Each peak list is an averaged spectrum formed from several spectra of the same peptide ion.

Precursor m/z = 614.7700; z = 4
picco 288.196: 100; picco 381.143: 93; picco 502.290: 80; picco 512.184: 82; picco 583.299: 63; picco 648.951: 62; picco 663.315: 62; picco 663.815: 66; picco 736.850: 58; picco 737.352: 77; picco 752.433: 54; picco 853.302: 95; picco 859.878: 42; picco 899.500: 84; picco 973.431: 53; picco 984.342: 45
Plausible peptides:
* NEHMPEDMFC[+57.0215]HEFHLVDLR [very high]
Formula: C106H154N30O32S3 | Monoisotopic mass: 2455.0508 Da | Intensity explained: 95%
Annotation:
m/z 288.196: y2
m/z 381.143: b3
m/z 502.290: y4
m/z 512.184: b4
m/z 583.299: y9(2+)
m/z 648.951: y15(3+)
m/z 663.315: y10(2+)
m/z 663.815: y10(2+)+i
m/z 736.850: y11(2+)
m/z 737.352: y11(2+)+i
m/z 752.433: y6
m/z 853.302: b7
m/z 859.878: y13(2+)
m/z 899.500: y7
m/z 984.342: b8

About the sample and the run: The sample was obtained from Zea mays. Method used for fragmentation: CID.